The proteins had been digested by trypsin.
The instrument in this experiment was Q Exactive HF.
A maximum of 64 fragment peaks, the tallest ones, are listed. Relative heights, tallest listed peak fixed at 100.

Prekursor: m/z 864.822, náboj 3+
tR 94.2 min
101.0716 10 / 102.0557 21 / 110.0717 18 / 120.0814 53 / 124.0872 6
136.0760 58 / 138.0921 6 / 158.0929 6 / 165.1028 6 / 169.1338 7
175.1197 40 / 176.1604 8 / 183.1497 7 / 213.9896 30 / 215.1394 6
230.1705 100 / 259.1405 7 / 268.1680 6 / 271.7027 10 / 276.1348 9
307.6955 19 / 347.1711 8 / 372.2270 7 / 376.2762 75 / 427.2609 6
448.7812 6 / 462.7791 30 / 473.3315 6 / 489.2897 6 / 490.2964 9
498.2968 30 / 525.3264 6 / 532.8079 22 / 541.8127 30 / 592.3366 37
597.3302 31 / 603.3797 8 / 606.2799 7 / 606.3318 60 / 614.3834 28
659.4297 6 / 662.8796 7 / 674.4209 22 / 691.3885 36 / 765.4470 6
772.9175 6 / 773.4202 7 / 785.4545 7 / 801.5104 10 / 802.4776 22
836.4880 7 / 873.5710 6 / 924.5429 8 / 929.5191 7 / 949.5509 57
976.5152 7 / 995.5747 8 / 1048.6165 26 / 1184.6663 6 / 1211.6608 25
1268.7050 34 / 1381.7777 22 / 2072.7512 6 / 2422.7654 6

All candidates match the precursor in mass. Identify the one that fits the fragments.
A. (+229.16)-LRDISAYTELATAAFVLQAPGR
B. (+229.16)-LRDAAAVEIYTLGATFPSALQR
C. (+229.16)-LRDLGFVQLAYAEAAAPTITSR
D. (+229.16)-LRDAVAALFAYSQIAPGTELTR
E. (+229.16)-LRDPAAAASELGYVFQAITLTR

E

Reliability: 99%
Explained peaks: 175.1197: y1 +R, 490.2964: y4 +TLT, 603.3797: y5 +I, 674.4209: y6 +A, 802.4776: y7 +Q, 949.5509: y8 +F, 1048.6165: y9 +V, 1268.7050: y11 +GY, 614.3834: b3 +(+229.16)-LRD, 307.6955: b3++, 427.2609: b6++ +PAA, 924.5429: b7 +A, 462.7791: b7++, 995.5747: b8 +A, 498.2968: b8++, 541.8127: b9++ +S, 1211.6608: b10 +E, 606.3318: b10++, 662.8796: b11++ +L, 1381.7777: b12 +G, 691.3885: b12++, 772.9175: b13++ +Y, 158.0929: y1-NH3, 259.1405: y2-NH3, 372.2270: y3-NH3, 785.4545: y7-NH3, 765.4470: b5-NH3, 836.4880: b6-NH3, 489.2897: b8-H2O++, 532.8079: b9-H2O++, 597.3302: b10-H2O++, 215.1394: int IT, 276.1348: int FQ, 347.1711: int FQA, 101.0716: Q immonium, 102.0557: E immonium, 120.0814: F immonium, 136.0760: Y immonium, 230.1705: whole tag, 773.4202: b13++ isotope